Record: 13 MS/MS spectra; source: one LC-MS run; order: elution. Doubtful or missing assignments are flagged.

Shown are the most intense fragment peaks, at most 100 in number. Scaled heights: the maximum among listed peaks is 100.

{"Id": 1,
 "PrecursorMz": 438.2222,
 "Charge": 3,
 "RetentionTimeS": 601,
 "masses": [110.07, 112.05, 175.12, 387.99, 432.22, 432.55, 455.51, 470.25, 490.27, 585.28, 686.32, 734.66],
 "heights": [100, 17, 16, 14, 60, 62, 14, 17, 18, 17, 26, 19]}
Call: RYGLHTDASHR, probability 90%
Precursor neutral mass: 1311.645 Da
What each peak is:
imm(H) 110.07
y1 175.12
parent-H2O³⁺ 432.22
parent-NH3³⁺ 432.55
y4 470.25
b4 490.27
y5 585.28
y6 686.32

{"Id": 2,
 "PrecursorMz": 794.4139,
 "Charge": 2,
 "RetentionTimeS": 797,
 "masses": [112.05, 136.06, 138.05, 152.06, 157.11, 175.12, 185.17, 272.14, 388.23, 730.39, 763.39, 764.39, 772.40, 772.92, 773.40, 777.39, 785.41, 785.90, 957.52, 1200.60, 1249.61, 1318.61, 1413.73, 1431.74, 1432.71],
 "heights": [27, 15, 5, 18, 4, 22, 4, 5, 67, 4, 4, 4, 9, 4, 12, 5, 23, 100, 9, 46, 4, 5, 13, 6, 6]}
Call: RIASGSGTQVQDVNR, probability 90%
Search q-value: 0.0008
Protein's organism: Photorhabdus laumondii
Precursor neutral mass: 1586.813 Da
What each peak is:
y1-H2O 157.11
y1 175.12
y2-NH3 272.14
y3 388.23
b8 730.39
parent-H2O²⁺ 785.41
parent-NH3²⁺ 785.90
b10 957.52
b12 1200.60
y13 1318.61
b14 1413.73
y14 1431.74

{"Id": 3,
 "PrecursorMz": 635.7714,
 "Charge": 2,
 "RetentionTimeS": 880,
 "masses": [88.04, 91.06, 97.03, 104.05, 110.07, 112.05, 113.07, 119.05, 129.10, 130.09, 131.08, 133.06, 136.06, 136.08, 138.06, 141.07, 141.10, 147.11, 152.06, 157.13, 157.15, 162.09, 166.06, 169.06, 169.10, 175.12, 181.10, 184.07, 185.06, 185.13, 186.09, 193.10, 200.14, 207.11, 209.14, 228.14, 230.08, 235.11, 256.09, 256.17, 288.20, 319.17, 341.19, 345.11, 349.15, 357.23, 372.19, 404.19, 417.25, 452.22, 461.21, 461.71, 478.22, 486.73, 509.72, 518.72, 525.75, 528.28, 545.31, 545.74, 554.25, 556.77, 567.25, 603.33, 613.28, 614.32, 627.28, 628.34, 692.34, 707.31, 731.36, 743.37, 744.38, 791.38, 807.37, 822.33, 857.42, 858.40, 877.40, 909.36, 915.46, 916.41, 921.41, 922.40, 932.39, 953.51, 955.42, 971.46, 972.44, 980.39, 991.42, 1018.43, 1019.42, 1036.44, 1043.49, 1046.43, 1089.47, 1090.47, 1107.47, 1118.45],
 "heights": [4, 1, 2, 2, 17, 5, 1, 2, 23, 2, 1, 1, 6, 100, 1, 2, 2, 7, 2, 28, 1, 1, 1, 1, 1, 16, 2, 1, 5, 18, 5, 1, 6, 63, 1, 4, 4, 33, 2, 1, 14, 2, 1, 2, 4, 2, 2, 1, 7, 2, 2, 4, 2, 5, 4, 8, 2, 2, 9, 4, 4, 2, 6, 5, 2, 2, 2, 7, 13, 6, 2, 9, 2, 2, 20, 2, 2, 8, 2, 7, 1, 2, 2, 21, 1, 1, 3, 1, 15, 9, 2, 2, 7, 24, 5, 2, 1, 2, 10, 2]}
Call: unassigned
Precursor neutral mass: 1269.528 Da

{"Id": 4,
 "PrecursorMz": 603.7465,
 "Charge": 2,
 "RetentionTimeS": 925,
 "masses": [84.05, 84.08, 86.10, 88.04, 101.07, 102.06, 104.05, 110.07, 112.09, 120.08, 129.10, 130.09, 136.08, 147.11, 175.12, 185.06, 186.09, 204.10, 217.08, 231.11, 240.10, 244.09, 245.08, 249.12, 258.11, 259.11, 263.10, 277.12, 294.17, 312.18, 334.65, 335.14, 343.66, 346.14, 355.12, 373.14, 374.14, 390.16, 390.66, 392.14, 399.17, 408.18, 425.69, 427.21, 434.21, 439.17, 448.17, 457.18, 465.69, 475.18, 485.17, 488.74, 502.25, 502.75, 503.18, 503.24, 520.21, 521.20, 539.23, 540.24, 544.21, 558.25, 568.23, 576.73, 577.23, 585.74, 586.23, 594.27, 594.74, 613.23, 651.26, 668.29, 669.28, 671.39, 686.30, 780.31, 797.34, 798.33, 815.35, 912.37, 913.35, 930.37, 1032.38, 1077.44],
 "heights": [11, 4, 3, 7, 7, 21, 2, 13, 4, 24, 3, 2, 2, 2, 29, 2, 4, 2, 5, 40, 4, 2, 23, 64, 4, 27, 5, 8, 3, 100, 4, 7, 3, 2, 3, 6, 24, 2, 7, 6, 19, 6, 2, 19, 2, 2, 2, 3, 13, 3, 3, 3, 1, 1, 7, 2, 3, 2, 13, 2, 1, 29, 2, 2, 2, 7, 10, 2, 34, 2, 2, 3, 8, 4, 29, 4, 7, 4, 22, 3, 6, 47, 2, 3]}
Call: EFDEQMDHR, probability 99%
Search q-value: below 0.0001
Protein's organism: Photorhabdus laumondii
Precursor neutral mass: 1205.478 Da
What each peak is:
imm(E-H2O) 84.05
imm(D) 88.04
imm(Q) 101.07
a1 102.06
imm(M) 104.05
imm(H) 110.07
imm(R-NH3) 112.09
imm(F) 120.08
y1 175.12
internal DE-CO 217.08
internal EQ-H2O 240.10
internal DE 245.08
a2 249.12
internal EQ 258.11
b2-H2O 259.11
internal FD 263.10
b2 277.12
y2-H2O 294.17
y2 312.18
y5-H2O²⁺ 334.65
y5-NH3²⁺ 335.14
y5²⁺ 343.66
internal DEQ-H2O 355.12
internal DEQ 373.14
b3-H2O 374.14
b3 392.14
y6-H2O²⁺ 399.17
y6²⁺ 408.18
y3 427.21
y7-NH3²⁺ 457.18
y7²⁺ 465.69
b4-H2O 503.18
internal FDEQ 520.21
y8²⁺ 539.23
y4-H2O 540.24
y4 558.25
parent-H2O²⁺ 594.74
y5-H2O 668.29
y5-NH3 669.28
y5 686.30
y6-H2O 797.34
y6-NH3 798.33
y6 815.35
y7-H2O 912.37
y7-NH3 913.35
y7 930.37
b8 1032.38
y8 1077.44

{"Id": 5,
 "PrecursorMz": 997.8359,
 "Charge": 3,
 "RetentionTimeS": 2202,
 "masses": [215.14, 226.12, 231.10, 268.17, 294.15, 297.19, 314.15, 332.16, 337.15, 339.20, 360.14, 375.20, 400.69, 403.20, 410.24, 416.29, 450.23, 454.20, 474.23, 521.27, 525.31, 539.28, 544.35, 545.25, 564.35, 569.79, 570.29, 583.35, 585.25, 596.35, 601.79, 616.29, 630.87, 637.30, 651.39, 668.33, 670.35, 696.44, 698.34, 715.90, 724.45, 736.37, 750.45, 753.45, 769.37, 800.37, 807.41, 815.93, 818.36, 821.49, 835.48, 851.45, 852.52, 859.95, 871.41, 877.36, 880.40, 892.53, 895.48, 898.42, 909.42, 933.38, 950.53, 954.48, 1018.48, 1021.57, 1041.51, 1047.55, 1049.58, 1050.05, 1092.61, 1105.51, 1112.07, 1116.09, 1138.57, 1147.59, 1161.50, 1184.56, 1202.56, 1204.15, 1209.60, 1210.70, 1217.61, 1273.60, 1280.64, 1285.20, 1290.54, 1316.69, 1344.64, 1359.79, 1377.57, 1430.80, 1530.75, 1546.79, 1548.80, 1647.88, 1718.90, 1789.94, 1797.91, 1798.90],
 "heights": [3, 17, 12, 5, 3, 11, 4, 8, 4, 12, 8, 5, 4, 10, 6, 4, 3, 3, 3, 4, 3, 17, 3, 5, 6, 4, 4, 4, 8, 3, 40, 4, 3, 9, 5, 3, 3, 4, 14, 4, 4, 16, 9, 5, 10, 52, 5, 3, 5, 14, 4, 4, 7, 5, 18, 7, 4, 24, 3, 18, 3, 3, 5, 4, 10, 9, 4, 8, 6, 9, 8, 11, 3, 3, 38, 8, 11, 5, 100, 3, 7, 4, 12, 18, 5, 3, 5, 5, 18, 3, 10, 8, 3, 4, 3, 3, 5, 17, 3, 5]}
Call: TEEPQIAEPAKPVASVAAPSFAPSAGGHM(+15.99)K, probability 99%
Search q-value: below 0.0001
Protein's organism: Photorhabdus laumondii
Precursor neutral mass: 2990.486 Da
What each peak is:
internal PQ 226.12
b2 231.10
internal PVA 268.17
y2 294.15
internal PAK 297.19
internal PSF-H2O 314.15
internal PSF 332.16
internal PQI 339.20
b3 360.14
y8²⁺ 400.69
internal APSF 403.20
internal PQIA 410.24
internal PVASVA 525.31
internal PQIAE 539.28
y5 545.25
internal PAKPVA 564.35
y12-CH4SO²⁺ 569.79
y12-CH4SO²⁺ M+1 570.29
b5 585.25
y12²⁺ 601.79
y6 616.29
y13²⁺ 637.30
b6 698.34
y8-CH4SO 736.37
b7 769.37
y8 800.37
y9-CH4SO 807.41
b16-NH3²⁺ 815.93
b17²⁺ 859.95
y9 871.41
b18²⁺ 895.48
b8 898.42
y10-CH4SO 954.48
y10 1018.48
y11-CH4SO 1041.51
y22²⁺ 1047.55
y11 1105.51
y23²⁺ 1112.07
y12-CH4SO 1138.57
y24²⁺ 1147.59
y12-H2O 1184.56
y12 1202.56
y13-CH4SO 1209.60
y13 1273.60
y14-CH4SO 1280.64
y27²⁺ 1316.69
y14 1344.64
y16 1530.75
b15 1548.80
b17 1718.90
b18 1789.94
y19 1797.91
y19 M+1 1798.90

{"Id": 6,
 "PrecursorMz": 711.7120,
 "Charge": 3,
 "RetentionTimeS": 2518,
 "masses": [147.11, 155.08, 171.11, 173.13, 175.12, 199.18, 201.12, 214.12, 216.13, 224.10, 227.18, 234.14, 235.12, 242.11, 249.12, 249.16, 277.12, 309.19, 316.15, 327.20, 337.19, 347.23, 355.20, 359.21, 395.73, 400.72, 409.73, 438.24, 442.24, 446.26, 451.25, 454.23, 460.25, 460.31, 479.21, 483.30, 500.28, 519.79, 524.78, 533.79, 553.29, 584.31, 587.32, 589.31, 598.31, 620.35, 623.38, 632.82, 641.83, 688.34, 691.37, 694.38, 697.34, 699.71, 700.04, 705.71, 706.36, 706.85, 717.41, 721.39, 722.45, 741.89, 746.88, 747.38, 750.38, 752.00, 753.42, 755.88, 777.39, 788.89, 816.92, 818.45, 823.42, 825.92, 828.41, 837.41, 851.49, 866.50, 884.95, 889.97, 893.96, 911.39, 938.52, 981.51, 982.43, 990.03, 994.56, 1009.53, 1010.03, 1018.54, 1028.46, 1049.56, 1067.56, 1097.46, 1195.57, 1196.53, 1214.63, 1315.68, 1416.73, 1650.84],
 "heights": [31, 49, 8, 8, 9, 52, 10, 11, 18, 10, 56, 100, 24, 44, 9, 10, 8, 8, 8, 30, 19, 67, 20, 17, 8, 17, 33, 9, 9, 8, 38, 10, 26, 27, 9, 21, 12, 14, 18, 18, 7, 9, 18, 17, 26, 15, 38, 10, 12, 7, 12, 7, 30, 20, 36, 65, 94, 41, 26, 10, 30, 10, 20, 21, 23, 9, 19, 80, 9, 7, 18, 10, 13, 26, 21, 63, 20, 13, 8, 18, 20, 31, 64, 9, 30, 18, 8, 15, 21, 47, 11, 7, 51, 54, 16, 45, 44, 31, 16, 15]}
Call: no confident match
Precursor neutral mass: 2132.114 Da

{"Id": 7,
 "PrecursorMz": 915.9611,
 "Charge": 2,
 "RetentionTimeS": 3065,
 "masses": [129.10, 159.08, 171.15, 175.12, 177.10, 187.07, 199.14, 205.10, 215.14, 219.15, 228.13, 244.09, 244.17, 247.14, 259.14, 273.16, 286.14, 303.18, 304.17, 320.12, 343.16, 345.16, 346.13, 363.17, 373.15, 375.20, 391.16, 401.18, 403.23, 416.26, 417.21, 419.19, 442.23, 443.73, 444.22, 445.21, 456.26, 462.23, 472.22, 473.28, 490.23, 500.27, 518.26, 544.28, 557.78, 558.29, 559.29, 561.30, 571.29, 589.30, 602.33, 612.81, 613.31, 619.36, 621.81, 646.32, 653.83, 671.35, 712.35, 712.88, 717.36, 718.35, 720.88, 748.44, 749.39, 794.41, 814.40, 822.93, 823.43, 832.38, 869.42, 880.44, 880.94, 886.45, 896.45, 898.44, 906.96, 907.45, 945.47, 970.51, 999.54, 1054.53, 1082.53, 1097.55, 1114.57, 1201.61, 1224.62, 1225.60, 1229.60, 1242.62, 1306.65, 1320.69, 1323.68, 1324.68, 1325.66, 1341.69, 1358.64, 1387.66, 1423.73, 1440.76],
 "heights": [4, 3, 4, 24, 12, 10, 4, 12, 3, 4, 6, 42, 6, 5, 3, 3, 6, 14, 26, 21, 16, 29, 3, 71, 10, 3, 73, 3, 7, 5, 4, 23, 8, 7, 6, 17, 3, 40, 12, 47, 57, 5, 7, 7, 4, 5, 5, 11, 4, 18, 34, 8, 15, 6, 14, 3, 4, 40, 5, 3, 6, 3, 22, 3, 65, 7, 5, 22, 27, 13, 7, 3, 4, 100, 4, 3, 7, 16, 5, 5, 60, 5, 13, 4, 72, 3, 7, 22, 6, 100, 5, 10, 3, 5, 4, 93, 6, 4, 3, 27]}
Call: no confident match
Precursor neutral mass: 1829.908 Da

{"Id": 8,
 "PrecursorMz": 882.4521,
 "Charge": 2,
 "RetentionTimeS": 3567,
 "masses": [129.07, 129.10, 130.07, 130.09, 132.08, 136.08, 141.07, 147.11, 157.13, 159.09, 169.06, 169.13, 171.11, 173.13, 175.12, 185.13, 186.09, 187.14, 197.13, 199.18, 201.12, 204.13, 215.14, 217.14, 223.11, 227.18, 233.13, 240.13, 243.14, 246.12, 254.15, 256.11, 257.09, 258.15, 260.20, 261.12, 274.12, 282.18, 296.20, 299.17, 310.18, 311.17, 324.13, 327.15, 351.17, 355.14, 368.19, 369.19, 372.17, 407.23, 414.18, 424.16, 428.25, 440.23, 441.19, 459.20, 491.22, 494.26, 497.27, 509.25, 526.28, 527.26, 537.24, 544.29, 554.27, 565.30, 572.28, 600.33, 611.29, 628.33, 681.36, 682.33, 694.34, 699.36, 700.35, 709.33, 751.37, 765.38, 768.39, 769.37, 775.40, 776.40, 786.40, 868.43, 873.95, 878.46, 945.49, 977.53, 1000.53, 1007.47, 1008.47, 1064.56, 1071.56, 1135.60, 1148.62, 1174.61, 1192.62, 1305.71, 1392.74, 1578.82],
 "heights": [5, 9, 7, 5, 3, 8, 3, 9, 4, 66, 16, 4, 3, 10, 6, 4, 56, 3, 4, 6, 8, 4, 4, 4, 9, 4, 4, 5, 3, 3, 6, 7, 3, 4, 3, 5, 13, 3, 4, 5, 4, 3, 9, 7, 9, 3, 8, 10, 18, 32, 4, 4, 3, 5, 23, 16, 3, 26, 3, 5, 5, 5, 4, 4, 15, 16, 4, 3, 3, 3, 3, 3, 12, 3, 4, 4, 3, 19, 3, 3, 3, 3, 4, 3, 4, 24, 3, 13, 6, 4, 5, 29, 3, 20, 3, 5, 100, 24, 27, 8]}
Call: no reliable match
Precursor neutral mass: 1762.890 Da

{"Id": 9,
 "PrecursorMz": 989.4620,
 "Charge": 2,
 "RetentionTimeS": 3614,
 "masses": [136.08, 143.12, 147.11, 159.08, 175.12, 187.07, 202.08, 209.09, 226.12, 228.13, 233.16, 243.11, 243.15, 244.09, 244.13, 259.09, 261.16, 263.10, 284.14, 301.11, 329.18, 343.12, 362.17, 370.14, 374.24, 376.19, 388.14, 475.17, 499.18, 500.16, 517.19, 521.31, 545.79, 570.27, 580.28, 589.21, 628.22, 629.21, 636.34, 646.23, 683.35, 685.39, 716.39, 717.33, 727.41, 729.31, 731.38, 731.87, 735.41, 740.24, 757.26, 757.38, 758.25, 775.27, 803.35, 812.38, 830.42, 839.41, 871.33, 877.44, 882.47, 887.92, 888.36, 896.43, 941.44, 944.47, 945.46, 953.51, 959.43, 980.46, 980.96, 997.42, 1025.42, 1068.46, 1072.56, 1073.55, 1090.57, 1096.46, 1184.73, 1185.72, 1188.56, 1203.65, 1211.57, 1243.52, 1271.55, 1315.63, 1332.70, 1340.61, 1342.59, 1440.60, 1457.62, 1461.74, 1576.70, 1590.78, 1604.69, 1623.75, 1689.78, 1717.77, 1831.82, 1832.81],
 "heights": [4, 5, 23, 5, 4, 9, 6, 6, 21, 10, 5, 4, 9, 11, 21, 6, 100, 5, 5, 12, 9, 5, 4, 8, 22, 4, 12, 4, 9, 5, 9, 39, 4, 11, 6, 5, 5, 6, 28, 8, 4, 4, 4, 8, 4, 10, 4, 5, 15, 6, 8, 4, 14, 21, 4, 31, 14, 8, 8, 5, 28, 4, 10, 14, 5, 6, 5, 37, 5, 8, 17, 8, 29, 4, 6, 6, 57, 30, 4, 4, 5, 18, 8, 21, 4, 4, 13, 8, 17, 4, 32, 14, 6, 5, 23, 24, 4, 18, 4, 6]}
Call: ADNSEEEIHAFVDFINK, probability 99%
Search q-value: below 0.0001
Protein's organism: Photorhabdus laumondii
Precursor neutral mass: 1976.909 Da
What each peak is:
y1 147.11
a2 159.08
b2 187.07
internal NS 202.08
internal IN 228.13
y2-H2O 243.15
y2-NH3 244.13
internal EE 259.09
y2 261.16
internal DF 263.10
b3 301.11
internal FVD 362.17
b4-H2O 370.14
y3 374.24
internal DFI 376.19
b4 388.14
internal SEEE 475.17
b5-H2O 499.18
b5-NH3 500.16
b5 517.19
y4 521.31
y9²⁺ 545.79
b6-H2O 628.22
b6-NH3 629.21
y5 636.34
b6 646.23
b13²⁺ 729.31
y12²⁺ 731.38
y12²⁺ M+1 731.87
y6 735.41
b7-H2O 757.26
b7-NH3 758.25
b7 775.27
y14²⁺ 839.41
b8-NH3 871.33
y7 882.47
y15-NH3²⁺ 887.92
b8 888.36
y15²⁺ 896.43
y8 953.51
parent-H2O²⁺ 980.46
parent-NH3²⁺ 980.96
a9 997.42
b9 1025.42
a10 1068.46
y9-H2O 1072.56
y9-NH3 1073.55
y9 1090.57
b10 1096.46
y10 1203.65
b11 1243.52
y11 1332.70
b12 1342.59
b13-NH3 1440.60
b13 1457.62
y12 1461.74
y13 1590.78
b14 1604.69
a15 1689.78
b15 1717.77
b16 1831.82
b16 M+1 1832.81
Apparently also in the isolation window: GEGIPWEGNYSSWLEQK, charge 2, m/z 990.46; its peaks: b3 244.09, y7 877.44, y10 1211.57, y11 1340.61, b14 1576.70, y13 1623.75

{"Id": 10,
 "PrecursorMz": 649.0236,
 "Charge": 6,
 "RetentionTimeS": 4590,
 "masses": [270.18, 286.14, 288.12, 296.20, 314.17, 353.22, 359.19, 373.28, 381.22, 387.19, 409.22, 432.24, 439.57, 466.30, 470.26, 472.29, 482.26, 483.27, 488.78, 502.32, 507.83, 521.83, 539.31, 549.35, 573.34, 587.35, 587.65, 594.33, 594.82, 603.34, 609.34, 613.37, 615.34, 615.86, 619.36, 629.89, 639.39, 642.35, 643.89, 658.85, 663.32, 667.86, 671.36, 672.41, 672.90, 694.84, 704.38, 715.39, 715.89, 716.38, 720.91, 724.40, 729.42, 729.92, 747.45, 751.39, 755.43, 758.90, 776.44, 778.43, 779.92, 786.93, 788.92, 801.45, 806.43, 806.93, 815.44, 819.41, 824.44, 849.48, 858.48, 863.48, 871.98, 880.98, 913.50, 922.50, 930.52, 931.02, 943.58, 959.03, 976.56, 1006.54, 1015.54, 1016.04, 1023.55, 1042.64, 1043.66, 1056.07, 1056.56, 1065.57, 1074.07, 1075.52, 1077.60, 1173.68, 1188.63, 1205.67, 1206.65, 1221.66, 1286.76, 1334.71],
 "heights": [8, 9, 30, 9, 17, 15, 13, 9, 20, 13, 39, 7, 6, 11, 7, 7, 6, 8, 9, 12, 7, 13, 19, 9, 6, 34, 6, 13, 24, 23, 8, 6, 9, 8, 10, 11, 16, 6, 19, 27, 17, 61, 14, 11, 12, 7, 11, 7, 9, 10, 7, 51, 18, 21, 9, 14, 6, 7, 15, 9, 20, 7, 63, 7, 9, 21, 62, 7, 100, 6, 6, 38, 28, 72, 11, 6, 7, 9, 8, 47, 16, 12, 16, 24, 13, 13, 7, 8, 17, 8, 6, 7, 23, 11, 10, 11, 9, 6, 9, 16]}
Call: no reliable match
Precursor neutral mass: 3888.098 Da

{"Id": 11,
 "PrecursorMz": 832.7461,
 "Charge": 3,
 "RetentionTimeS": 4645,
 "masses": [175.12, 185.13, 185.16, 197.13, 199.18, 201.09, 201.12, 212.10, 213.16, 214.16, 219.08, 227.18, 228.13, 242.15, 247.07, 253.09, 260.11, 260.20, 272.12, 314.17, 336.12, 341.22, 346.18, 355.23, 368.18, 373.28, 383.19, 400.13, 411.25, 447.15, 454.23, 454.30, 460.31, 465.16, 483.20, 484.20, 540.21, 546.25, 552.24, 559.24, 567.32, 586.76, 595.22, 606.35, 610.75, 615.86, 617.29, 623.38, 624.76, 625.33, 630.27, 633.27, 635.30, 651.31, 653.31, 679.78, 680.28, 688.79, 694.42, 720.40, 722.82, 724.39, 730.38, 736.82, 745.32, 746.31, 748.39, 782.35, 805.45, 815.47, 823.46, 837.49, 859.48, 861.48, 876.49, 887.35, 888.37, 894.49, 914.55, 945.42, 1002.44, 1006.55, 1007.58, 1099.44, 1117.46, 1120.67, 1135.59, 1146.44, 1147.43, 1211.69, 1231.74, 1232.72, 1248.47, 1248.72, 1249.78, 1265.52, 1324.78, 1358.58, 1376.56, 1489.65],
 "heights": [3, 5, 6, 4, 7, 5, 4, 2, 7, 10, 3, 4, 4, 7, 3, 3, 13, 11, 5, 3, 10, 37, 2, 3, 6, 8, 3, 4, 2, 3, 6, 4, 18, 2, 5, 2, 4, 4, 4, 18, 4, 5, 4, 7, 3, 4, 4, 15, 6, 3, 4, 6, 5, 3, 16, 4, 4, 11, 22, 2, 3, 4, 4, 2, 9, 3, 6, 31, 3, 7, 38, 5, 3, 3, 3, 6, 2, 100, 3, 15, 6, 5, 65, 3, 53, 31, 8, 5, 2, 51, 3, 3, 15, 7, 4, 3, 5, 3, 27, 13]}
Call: none found
Precursor neutral mass: 2495.216 Da
Some peaks fit a peptide that may have been co-isolated: MVHNGIEYGDMQLIAEAYSLLK, charge 3, m/z 832.42; its peaks: y2 260.20, b3 368.18, y3 373.28, y4 460.31, y5 623.38, y6 694.42, y7 823.46, y8 894.49, y9 1007.58, y10 1120.67, y11 1248.72

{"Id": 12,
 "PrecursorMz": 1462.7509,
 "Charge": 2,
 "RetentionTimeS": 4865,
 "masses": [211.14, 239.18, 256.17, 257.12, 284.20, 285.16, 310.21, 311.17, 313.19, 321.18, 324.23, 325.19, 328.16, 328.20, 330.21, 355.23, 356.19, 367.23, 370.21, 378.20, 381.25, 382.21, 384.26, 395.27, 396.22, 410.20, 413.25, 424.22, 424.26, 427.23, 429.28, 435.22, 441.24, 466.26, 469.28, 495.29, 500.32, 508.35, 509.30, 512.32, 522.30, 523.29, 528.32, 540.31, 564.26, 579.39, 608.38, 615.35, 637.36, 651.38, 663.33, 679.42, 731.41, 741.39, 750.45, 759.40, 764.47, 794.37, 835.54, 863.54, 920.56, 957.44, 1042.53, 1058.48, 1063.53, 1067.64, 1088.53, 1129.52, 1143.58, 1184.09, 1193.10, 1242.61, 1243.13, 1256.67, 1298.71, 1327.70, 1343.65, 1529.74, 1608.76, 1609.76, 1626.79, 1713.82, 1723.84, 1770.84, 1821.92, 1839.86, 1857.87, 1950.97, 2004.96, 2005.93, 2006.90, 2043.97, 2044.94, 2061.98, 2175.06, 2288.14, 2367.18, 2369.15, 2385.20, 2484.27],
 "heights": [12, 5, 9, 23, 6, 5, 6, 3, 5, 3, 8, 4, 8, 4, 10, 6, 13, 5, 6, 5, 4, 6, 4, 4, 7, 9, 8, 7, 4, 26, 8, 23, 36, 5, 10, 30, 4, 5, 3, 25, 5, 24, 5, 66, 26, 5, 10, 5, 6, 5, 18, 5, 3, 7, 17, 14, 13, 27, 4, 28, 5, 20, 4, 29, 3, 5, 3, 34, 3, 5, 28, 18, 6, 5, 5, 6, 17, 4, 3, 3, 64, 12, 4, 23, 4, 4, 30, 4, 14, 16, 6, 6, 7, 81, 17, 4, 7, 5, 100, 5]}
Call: ALAGQVPLIGFSGSPWTLATYMVEGGSSK, probability 99%
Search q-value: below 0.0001
Protein's organism: Photorhabdus laumondii
Precursor neutral mass: 2923.487 Da
What each peak is:
internal PL 211.14
b3 256.17
internal AGQ 257.12
internal LIG 284.20
internal GQV 285.16
internal VPL 310.21
b4 313.19
y3 321.18
internal PLI 324.23
internal QVP 325.19
internal AGQV 356.19
internal LAGQ 370.21
y4 378.20
internal PLIG 381.25
internal GQVP 382.21
a5 413.25
b5-NH3 424.22
y5 435.22
b5 441.24
a6 512.32
b6-H2O 522.30
b6-NH3 523.29
internal PLIGF 528.32
b6 540.31
y6 564.26
internal PLIGFS 615.35
b7 637.36
y7 663.33
b8 750.45
y8 794.37
a9 835.54
b9 863.54
b10 920.56
y9 957.44
y10 1058.48
b11 1067.64
y11 1129.52
y23-H2O²⁺ 1184.09
y23²⁺ 1193.10
y12 1242.61
b14 1298.71
y13 1343.65
y14 1529.74
y15-H2O 1608.76
y15-NH3 1609.76
y15 1626.79
y16 1713.82
y17 1770.84
y18-H2O 1839.86
y18 1857.87
y19 2004.96
y19 M+1 2005.93
y20-H2O 2043.97
y20-NH3 2044.94
y20 2061.98
y21 2175.06
y22 2288.14
y23-H2O 2367.18
y23 2385.20
y24 2484.27

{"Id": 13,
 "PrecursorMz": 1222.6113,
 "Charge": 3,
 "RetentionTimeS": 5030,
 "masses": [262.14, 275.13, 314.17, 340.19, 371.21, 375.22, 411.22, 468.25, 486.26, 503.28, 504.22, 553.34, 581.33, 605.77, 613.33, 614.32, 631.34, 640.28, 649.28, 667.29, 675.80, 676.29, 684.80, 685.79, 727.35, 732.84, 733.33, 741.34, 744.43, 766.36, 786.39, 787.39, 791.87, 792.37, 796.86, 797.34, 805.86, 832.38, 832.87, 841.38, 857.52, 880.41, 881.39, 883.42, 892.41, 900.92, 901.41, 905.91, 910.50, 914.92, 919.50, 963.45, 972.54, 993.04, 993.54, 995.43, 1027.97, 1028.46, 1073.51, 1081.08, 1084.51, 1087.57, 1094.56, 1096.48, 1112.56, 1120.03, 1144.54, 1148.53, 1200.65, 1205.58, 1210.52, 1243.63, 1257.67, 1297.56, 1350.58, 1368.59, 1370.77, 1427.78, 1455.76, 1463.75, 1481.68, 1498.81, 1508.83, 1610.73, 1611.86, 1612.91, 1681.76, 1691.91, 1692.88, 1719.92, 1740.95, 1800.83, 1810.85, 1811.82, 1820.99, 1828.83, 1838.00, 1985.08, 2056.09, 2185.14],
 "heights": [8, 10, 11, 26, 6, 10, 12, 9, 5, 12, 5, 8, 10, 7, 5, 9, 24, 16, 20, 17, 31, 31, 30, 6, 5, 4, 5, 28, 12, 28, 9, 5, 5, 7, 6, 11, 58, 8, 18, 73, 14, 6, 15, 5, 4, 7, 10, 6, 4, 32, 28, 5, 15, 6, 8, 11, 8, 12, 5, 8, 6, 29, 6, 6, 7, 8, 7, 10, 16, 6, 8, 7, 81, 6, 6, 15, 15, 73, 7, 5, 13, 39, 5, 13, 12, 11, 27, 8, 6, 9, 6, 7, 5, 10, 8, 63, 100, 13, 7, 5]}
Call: unassigned
Precursor neutral mass: 3664.812 Da

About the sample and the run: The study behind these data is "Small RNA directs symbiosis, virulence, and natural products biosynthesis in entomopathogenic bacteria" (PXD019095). Source organism: Photorhabdus laumondii. Cell pellets lysed in deoxycholate buffer, reduced with TCEP, alkylated with chloroacetamide, trypsin digested, desalted on C18 spin columns; nanoLC C18 30 min gradient on Q Exactive Plus, label-free quantification. Protease: trypsin.